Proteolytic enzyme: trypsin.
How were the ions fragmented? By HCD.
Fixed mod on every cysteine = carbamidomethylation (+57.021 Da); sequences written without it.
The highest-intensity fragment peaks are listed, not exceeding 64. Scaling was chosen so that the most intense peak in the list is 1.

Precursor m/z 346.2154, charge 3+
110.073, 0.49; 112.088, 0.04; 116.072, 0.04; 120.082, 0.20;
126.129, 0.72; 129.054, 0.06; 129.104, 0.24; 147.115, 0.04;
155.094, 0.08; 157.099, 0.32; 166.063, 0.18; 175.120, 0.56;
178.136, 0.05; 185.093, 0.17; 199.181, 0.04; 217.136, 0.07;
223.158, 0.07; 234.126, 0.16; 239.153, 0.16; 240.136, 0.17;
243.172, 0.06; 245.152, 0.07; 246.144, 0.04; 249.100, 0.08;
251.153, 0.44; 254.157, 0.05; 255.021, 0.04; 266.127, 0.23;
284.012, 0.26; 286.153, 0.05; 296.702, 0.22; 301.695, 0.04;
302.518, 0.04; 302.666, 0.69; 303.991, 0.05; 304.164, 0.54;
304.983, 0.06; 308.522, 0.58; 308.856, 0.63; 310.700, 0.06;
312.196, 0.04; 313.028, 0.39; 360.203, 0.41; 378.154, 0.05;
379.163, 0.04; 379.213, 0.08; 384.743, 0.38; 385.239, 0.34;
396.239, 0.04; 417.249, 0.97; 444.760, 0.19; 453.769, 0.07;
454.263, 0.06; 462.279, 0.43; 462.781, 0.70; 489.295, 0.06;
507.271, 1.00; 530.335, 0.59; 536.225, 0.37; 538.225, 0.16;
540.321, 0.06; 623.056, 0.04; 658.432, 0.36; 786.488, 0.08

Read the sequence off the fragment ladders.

Precursor at m/z 346.2154 and 3+, hence neutral mass 1035.624 Da.

y ladder from the C-terminus, baseline water + proton = 19.018:
y1 175.120: +156.102 = R
y2 304.164: +129.044 = E
y3 417.249: +113.085 = L/I
y4 530.335: +113.086 = L/I
y5 658.432: +128.097 = K
y6 786.488: +128.056 = Q
Intact peptide (MH+) less the final y ion: 250.14 = maybe H + L/I; order not shown

b-ion ladder, read starting at the N-terminus, from a single proton (1.007):
b2 251.153: +250.146 = maybe H + L/I; order not shown
b3 379.213: +128.060 = Q

These steps get as far as (250.146 Da)QKLLER, leaving the gaps open. Any L could be I.

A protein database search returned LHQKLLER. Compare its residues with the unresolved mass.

The gap of 250.146 is LH, calculated 250.143.
Calculated mass 1035.619 Da; observed 1035.624 Da.

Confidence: secure
Assignments:
417.249	y3
308.856	y7 3+ M+1
530.335	y4
308.522	y7 3+
175.120	y1
304.164	y2
110.073	immonium H
251.153	b2
462.279	y7 2+
384.743	y6-H2O 2+
658.432	y5
385.239	y6-NH3 2+
786.488	y6
379.213	b3
453.769	y7-NH3 2+
223.158	a2
245.152	b4-H2O 2+
310.700	b5 2+
489.295	b4-H2O
254.157	b4 2+
286.153	y2-H2O
301.695	b5-H2O 2+
112.088	immonium R-NH3